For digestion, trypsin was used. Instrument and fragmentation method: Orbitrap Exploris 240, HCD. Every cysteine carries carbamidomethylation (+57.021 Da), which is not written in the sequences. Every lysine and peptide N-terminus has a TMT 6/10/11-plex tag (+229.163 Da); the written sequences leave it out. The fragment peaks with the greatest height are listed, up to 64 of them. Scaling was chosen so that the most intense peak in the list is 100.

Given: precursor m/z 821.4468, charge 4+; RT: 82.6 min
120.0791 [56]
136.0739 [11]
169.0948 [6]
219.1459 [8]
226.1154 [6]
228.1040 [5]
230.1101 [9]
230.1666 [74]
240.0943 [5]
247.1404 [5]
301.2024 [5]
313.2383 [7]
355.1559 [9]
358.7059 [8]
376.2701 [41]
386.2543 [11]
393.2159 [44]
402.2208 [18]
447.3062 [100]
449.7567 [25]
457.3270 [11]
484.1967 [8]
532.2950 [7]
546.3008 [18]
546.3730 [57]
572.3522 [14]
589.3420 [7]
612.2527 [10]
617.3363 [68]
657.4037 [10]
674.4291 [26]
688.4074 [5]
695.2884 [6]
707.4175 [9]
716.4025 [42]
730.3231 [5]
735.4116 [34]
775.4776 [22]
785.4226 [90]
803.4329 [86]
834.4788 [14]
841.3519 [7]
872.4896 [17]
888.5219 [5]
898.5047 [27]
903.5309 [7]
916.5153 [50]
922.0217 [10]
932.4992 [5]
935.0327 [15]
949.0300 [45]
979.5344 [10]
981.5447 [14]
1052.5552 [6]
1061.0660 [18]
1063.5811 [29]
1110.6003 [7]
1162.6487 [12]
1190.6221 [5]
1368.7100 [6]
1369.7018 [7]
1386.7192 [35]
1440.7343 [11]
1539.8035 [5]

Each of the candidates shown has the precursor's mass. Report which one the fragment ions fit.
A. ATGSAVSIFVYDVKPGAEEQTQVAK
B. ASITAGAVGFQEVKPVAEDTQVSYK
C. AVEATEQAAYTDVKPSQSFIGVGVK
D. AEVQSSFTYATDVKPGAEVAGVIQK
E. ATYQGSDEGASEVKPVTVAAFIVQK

Answer: A
The counts of b and y ions that match are 24 for A, 3 for B, 2 for C, 4 for D and 2 for E.

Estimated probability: 99%
Fragment assignments:
| m/z | ion |
|---|---|
| 120.08 | Imm-F |
| 136.07 | Imm-Y |
| 219.15 | int. FV-CO |
| 226.12 | int. PGA |
| 230.11 | int. QT |
| 230.17 | whole tag |
| 247.14 | int. FV |
| 301.20 | b1 |
| 355.16 | int. PGAE |
| 376.27 | y1 |
| 447.31 | y2 |
| 457.33 | int. VK |
| 484.20 | int. PGAEE |
| 546.30 | b4 |
| 546.37 | y3 |
| 572.35 | int. DVK |
| 589.34 | a5 |
| 612.25 | int. PGAEEQ |
| 617.34 | b5 |
| 657.40 | y4-NH3 |
| 674.43 | y4 |
| 688.41 | a6 |
| 716.40 | b6 |
| 735.41 | int. YDVK |
| 775.48 | y5 |
| 785.42 | b7-H2O |
| 803.43 | b7 |
| 872.49 | y12²⁺ |
| 888.52 | a8 |
| 898.50 | b8-H2O |
| 903.53 | y6 |
| 916.52 | b8 |
| 922.02 | y13²⁺ |
| 949.03 | b14²⁺ |
| 979.53 | y14²⁺ |
| 1052.56 | y15-NH3²⁺ |
| 1061.07 | y15²⁺ |
| 1063.58 | b9 |
| 1110.60 | y16²⁺ |
| 1162.65 | b10 |
| 1190.62 | b19²⁺ |
| 1368.71 | y11-H2O |
| 1369.70 | y11-NH3 |
| 1386.72 | y11 |
| 1440.73 | b12 |
| 1539.80 | b13 |